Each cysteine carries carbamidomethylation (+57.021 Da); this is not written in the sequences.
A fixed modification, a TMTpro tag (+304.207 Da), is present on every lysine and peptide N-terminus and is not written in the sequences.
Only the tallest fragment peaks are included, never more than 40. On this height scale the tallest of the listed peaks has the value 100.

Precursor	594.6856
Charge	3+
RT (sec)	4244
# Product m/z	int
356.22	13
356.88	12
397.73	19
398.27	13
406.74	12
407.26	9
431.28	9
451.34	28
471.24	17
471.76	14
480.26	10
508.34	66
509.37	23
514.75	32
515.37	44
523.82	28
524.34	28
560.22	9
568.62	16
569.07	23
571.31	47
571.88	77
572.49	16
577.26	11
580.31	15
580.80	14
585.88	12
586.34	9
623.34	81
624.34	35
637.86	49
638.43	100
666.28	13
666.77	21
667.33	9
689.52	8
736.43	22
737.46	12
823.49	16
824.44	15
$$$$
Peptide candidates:
1. VHAVTFSLDGK (0.99)
Modifications: only the fixed ones; Chemical formula: C69[13C]14H134N16[15N]4O22; Theoretical neutral mass: 1781.0333 Da; Precursor error: +1.0 ppm; Intensity explained: 51%; Cleavages seen: 8 of 10; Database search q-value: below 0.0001; Protein match: Geranylgeranyl diphosphate reductase (KY5_0867c, A0A291Q323); Protein positions: 77-87; Protein's organism: Streptomyces formicae; Observed mass: 1781.035 Da
Peak assignments: b(4)++ = 356.22, b(5)++ = 406.74, y(1) = 451.34, b(6)++ = 480.26, y(2) = 508.34, y(2) M+1 = 509.37, b(7)-H2O++ = 514.75, b(7)++ = 523.82, b(8)-H2O++ = 571.31, b(8)++ = 580.31, y(8)++ = 585.88, y(3) = 623.34, y(3) M+1 = 624.34, b(9)++ = 637.86, b(10)++ = 666.28, y(4) = 736.43, y(4) M+1 = 737.46, y(5) = 823.49

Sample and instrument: Organism(s): Streptomyces formicae. The sample: material: whole-cell biomass; medium: SFM agar; time: 5 days growth. Proteolysis was carried out with trypsin. Tandem mass spectra were obtained on Orbitrap Eclipse by means of CID fragmentation. Fragment m/z values are accurate only to about 0.5.